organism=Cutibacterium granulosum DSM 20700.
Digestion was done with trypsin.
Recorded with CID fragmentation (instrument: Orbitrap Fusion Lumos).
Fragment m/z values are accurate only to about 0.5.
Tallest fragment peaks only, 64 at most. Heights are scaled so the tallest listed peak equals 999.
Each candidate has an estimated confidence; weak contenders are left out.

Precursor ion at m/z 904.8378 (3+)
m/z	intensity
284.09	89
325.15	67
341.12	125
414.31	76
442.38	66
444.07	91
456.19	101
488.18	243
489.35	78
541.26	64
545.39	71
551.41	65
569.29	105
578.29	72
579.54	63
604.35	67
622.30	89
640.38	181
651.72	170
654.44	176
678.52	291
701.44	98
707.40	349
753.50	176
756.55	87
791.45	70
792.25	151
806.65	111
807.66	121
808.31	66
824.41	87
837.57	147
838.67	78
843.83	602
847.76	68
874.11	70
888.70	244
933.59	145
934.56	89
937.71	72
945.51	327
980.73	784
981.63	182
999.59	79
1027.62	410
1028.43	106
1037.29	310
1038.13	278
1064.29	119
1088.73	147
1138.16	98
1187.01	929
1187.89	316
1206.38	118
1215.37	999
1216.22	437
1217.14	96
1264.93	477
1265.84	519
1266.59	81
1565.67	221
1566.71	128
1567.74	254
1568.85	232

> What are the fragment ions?
y5 = 488.18, y10 = 1027.62, y11(2+) +K = 578.29, y13(2+) +TV = 678.52, y15(2+) +VG = 756.55, y17(2+) +YT = 888.70, y19(2+) +AL = 980.73, y19(3+) = 654.44, y20(2+) +L = 1037.29, y22(2+) +TT = 1138.16, y23(2+) +P = 1187.01, y23(3+) = 791.45, y24(2+) +G = 1215.37, y25(2+) +V = 1264.93, b3 +AIV = 284.09, b4 +G = 341.12, b7 +PTT = 640.38, b8 +L = 753.50, b9 +A = 824.41, b10 +L = 937.71, y4-NH3 = 414.31, b7-H2O = 622.30, b9-H2O or y16(2+) = 806.65, b17(2+) or y25(3+) = 843.83, y5 isotope = 489.35, y10 isotope = 1028.43

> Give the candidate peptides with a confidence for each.
AIVGPTTLALYTVGTVKPVDLDGGAQR
Confidence: 99%

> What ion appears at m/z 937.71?
m/z 937.71: b10, the first 10 residues (AIVGPTTLAL), charge 1+.

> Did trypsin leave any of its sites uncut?
Count: 0.